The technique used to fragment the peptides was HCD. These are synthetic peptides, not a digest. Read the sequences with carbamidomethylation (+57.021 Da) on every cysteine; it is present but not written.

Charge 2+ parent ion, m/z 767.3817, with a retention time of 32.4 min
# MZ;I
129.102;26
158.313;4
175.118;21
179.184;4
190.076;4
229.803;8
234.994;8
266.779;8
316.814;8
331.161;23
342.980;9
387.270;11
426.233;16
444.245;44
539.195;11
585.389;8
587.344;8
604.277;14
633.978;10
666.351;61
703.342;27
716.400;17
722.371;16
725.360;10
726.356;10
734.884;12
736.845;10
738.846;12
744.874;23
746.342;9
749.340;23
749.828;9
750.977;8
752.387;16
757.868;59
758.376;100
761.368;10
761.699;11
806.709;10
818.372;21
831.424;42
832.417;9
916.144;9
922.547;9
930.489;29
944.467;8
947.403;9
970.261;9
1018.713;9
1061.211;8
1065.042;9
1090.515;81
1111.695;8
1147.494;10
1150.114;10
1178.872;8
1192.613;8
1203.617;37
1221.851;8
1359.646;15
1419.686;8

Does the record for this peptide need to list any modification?
None to report.

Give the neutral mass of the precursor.
1532.749 Da; that is (m/z − 1.00728) times 2.

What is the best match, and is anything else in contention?
SDKLCVDEAELVR (confident, 99%)

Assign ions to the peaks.
758.376: parent-H2O^2+ | 1090.515: y9 | 666.351: y11^2+ | 444.245: b4 | 831.424: y7 | 1203.617: y10 | 930.489: y8 | 703.342: b6 | 331.161: b3 | 175.118: y1 | 818.372: b7 | 716.400: y6 | 426.233: b4-H2O | 1359.646: b12 | 604.277: b5 | 387.270: y3 | 1147.494: b10 | 947.403: b8 | 587.344: y5